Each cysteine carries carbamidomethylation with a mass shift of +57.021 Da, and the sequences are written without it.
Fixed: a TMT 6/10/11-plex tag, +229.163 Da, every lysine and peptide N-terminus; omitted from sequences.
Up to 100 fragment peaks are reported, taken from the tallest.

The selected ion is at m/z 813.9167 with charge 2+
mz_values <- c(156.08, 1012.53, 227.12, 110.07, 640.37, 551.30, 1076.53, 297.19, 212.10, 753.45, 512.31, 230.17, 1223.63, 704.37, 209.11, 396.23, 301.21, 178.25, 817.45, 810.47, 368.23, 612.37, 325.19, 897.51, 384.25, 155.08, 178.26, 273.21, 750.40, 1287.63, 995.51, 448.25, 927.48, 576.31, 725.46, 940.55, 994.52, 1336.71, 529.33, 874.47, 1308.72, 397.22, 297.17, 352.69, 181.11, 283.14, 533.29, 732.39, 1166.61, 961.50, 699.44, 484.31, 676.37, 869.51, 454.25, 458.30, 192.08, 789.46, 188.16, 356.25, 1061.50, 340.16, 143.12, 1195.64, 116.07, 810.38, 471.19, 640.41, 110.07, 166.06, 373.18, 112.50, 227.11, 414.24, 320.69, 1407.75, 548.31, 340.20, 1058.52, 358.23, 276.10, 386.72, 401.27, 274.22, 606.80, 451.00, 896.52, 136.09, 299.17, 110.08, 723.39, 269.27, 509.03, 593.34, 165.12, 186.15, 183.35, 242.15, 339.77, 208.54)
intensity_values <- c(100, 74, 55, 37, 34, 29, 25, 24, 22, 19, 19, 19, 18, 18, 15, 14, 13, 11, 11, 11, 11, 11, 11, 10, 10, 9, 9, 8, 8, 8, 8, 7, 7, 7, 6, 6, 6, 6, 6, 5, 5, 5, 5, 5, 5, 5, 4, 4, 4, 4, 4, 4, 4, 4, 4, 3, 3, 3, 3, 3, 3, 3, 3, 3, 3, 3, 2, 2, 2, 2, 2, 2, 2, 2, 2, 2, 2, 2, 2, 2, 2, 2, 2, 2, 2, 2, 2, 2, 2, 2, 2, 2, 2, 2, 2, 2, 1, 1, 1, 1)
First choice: AM[Oxidation]QQIGSDPGGIAH (confidence 0.99)
PTMs: oxidation on M2 | Elemental formula: C65[13C]4H112N19[15N]O23S | Calculated mass: 1625.8034 Da | Precursor error: +9.5 ppm | Matched intensity: 73% | Backbone bonds with an ion: 13 of 13 | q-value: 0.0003 | From protein: Dihydropteroate synthase (Dhaf_0151, B8FZD6) | Specificity: one end was not made by the enzyme | Residues whose order the peaks leave open: none
Peak assignments:
110.07 → immonium H
156.08 → y1
209.11 → y2-H2O
212.10 → internal-PGG
227.12 → y2
230.17 → cleaved tag
242.15 → internal-GIA
273.21 → a1
299.17 → internal-QIG
301.21 → b1
325.19 → internal-PGGI
340.20 → y3
373.18 → internal-IGSD
384.25 → b2-CH4SO
396.23 → internal-PGGIA
397.22 → y4
448.25 → b2
454.25 → y5
512.31 → b3-CH4SO
548.31 → a3
551.30 → y6
576.31 → b3
640.37 → b4-CH4SO
676.37 → a4
704.37 → b4
753.45 → b5-CH4SO
789.46 → a5
810.38 → y9
810.47 → b6-CH4SO
817.45 → b5
874.47 → b6
897.51 → b7-CH4SO
961.50 → b7
1012.53 → b8-CH4SO
1058.52 → b8-H2O
1076.53 → b8
1166.61 → b10-CH4SO
1223.63 → b11-CH4SO
1287.63 → b11
1336.71 → b12-CH4SO
1407.75 → b13-CH4SO

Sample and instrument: The analysed material came from Desulfitobacterium hafniense DCB-2. Proteins were digested with trypsin. Which instrument and fragmentation? Orbitrap Fusion Lumos and HCD.